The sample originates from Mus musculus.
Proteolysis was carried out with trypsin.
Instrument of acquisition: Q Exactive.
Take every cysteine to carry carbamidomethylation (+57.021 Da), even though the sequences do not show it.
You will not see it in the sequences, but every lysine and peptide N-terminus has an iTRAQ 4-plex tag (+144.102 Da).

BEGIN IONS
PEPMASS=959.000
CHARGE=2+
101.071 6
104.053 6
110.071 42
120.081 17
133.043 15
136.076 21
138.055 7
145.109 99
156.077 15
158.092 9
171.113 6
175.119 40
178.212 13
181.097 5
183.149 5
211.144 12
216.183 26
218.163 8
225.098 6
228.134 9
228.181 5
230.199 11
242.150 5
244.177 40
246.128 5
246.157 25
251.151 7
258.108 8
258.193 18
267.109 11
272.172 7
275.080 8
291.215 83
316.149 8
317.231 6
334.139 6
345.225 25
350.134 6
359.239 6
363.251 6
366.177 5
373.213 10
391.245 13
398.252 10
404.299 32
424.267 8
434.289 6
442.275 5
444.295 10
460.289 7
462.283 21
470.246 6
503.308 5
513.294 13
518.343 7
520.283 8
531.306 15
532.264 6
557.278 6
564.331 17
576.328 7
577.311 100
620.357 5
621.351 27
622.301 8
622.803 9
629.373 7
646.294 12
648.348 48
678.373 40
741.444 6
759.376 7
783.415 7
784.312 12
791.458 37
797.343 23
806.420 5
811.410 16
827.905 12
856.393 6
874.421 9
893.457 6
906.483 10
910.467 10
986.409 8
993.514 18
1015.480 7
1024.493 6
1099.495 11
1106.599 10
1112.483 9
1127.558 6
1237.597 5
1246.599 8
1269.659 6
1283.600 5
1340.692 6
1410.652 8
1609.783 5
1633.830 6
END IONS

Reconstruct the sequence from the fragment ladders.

The 2+ precursor at m/z 959.000 corresponds to a neutral mass of 1915.985 Da.

y fragments, read from the C-terminus, starting with one water and one proton (19.018):
y1 291.215: +272.197 = K(+144.10)
y2 404.299: +113.084 = L/I
y3 564.331: +160.032 = C(+57.02)
y4 621.351: +57.020 = G
y5 678.373: +57.022 = G
y6 791.458: +113.085 = L/I
y7 906.483: +115.025 = D
y8 993.514: +87.031 = S
y9 1106.599: +113.085 = L/I
y10 1269.659: +163.060 = Y
y11 1340.692: +71.033 = A
Remaining mass between the last y ion and MH+: 576.30 = unidentified residues

b ladder (N-terminus first), start = proton (1.007):
b1 244.177: +243.170 = V with the terminal +144.10
b2 391.245: +147.068 = F
b3 462.283: +71.038 = A
b4 577.311: +115.028 = a mass that would fit D
b5 648.348: +71.037 = A
b6 811.410: +163.062 = Y

Putting the steps together: VFA<115.028>AYLSDLGGCLK. This is not a full sequence. L stands for leucine or isoleucine, which have the same mass.

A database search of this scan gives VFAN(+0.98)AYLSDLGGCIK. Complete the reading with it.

115.028 = N(+0.98) (calculated 115.027)
The whole peptide comes to 1915.996 Da, against 1915.985 measured.

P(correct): 0.99
Fragment annotation: 120.081 = Imm-F, 133.043 = Imm-C(cam), 136.076 = Imm-Y, 145.109 = whole tag, 171.113 = LG internal, 216.183 = a1, 228.134 = LGG internal, 244.177 = b1, 258.108 = AN(+0.98)A internal, 275.080 = GGC internal, 291.215 = y1, 316.149 = LSD internal, 334.139 = FAN(+0.98) internal, 350.134 = N(+0.98)AY internal, 363.251 = a2, 391.245 = b2, 404.299 = y2, 434.289 = a3, 462.283 = b3, 564.331 = y3, 577.311 = b4, 621.351 = y4, 648.348 = b5, 678.373 = y5, 783.415 = a6, 791.458 = y6, 811.410 = b6, 906.483 = y7, 993.514 = y8, 1106.599 = y9, 1269.659 = y10, 1340.692 = y11